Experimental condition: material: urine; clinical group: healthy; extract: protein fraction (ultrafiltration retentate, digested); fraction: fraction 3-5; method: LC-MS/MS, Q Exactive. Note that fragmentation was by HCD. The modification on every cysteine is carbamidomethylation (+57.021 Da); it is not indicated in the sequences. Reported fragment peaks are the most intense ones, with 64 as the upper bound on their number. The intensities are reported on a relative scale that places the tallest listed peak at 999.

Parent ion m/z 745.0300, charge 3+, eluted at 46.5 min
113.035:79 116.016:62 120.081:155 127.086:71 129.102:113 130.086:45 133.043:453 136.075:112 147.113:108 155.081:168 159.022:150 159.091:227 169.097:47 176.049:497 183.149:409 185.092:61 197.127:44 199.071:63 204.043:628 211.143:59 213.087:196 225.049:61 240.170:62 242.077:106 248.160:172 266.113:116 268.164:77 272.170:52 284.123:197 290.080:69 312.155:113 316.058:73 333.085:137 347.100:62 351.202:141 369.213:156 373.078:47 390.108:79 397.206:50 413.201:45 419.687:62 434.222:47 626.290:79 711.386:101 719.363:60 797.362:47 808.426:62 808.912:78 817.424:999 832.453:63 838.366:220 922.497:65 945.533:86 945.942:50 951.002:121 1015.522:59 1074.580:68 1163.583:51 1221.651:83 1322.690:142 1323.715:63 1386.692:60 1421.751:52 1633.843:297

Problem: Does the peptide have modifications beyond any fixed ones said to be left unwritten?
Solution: Yes, the peptide is modified: carbamylation on the N-terminus.

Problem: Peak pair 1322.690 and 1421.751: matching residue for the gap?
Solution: The distance between the peaks is 99.061, which fits the residue mass of valine (V), 99.068.

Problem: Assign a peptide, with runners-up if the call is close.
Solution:
1) [Carbamyl]-CEGPIPDVTFELLREGETK, 99%

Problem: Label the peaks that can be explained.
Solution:
120.081 immonium F
127.086 int(GP-28)
129.102 y1-18
130.086 y1-17
133.043 immonium C(cam)
147.113 y1
155.081 int(GP)
176.049 a1
183.149 int(PI-28)
185.092 int(PD-28)
204.043 b1
211.143 int(PI)
213.087 int(PD)
248.160 y2
266.113 int(EGP-18)
268.164 int(GPI)
284.123 int(EGP)
312.155 int(PDV)
333.085 b2
390.108 b3
397.206 int(EGPI)
413.201 int(PDVT)
434.222 y4
711.386 y12^2+
719.363 y6
808.426 y14-18^2+
808.912 y14-17^2+
817.424 y14^2+
832.453 y7
922.497 y16^2+
945.533 y8
951.002 y17^2+
1015.522 y18^2+
1074.580 y9
1221.651 y10
1322.690 y11
1421.751 y12
1633.843 y14

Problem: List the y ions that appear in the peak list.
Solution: y1, y2, y4, y6, y7, y8, y9, y10, y11, y12, y14, y16, y17 and y18.

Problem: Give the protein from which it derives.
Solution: Alpha-1B-glycoprotein (A1BG, P04217), residues 423 to 441.

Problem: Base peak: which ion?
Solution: Identity of m/z 817.424: y14^2+ - the last 14 residues (PDVTFELLREGETK), charge 2+.